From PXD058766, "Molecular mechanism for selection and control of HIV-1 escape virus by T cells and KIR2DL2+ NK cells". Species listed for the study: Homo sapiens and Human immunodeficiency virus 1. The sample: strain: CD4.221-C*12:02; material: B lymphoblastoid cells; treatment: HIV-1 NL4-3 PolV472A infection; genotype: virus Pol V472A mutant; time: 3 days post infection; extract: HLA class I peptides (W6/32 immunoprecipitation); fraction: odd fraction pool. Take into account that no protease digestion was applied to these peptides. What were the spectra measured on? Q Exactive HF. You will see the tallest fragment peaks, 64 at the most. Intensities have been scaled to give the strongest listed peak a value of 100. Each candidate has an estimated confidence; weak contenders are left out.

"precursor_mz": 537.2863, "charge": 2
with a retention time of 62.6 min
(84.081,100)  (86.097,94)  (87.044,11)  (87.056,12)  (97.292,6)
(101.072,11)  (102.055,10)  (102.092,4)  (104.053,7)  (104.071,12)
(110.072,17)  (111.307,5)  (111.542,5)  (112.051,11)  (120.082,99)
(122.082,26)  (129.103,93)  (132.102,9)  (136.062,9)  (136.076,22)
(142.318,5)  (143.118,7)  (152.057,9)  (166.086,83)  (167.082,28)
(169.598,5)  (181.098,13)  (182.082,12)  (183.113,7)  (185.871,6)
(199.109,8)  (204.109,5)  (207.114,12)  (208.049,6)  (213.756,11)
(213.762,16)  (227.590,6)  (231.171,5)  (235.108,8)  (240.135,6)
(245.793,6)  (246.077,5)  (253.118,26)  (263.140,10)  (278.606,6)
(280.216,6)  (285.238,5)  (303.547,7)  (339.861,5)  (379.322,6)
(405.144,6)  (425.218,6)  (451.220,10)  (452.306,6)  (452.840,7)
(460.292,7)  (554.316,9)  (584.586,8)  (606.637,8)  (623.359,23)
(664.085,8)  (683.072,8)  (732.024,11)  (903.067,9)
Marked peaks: 84.081 is imm(K-NH3) | 86.097 is imm(L/I) | 120.082 is imm(F) | 136.076 is imm(Y) | 166.086 is y1+ | 183.113 is b2-NH3+ | 235.108 is y2-H2O+ | 253.118 is y2+ | 451.220 is y4+ | 460.292 is b4+ | 623.359 is b5+
Candidate: KAFIYPTSF
Confidence: near certain, 98%
Also possible: none
Modifications: none | Formula: C54H76N10O13 | Precursor mass error: -1.2 ppm | Explained intensity: 47% | Cleavages seen: 4 of 8 | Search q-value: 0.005 | Protein's organism: Homo sapiens